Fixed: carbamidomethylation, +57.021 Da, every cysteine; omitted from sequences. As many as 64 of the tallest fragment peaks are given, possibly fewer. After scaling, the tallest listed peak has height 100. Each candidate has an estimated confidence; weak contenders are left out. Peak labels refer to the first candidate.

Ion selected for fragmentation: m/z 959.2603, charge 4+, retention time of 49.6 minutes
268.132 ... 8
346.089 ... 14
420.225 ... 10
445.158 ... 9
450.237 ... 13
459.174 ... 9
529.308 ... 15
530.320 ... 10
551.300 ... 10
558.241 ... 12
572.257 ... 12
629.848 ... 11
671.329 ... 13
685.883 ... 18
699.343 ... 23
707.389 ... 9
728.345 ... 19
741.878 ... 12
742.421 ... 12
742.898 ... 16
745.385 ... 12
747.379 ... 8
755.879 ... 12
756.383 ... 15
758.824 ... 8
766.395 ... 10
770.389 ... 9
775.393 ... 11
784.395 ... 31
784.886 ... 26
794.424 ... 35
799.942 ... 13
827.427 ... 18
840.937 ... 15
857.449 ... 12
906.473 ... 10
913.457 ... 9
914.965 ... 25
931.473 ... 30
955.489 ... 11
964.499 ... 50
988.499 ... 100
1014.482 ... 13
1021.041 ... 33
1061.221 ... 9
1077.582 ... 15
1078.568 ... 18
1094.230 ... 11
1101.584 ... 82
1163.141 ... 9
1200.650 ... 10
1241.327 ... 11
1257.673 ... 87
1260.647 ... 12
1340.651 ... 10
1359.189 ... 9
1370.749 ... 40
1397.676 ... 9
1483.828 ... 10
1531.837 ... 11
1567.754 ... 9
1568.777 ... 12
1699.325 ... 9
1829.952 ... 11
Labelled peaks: y6 at 707.389, y7 at 794.424, y8 at 931.473, y9 at 988.499, y10 at 1101.584, y10++ at 551.300, y11 at 1200.650, y12 at 1257.673, y13 at 1370.749, y13++ at 685.883, y14 at 1483.828, y14++ at 742.421, y15++ at 799.942, y16++ at 857.449, y17++ at 914.965, y18++ at 964.499, y19++ at 1021.041, y20++ at 1077.582, b15++ at 755.879, b16 at 1567.754, b16++ at 784.395, b17++ at 840.937, y8-H2O at 913.457, y18-H2O++ at 955.489, b16-H2O++ at 775.393, int DDD at 346.089, int VDDD at 445.158, int DDDL at 459.174, b15++ 13C at 756.383
Likeliest peptide: LGPSTVVLDHTGGFEGLLLVDDDLLGVIGHSNFGTIR 0.90
Modifications: none; Molecular formula: C172H273N45O54; Cleavages seen: 17 of 36; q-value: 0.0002; Measured neutral mass: 3833.012 Da

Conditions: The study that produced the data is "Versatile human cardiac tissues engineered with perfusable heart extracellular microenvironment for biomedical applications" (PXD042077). The specimen is from Sus scrofa domesticus. Decellularized porcine heart extracellular matrix (HEM) hydrogel, used as a scaffold for engineered human cardiac tissues, was profiled by bottom-up proteomics. The design tests reproducibility across production batches from one donor (A#1–A#3) and across different donor hearts (A, B, C). Recorded for this sample: material: decellularized heart extracellular matrix hydrogel. Proteins were subjected to digestion with trypsin. MS2 spectra: HCD, acquired on Q Exactive HF.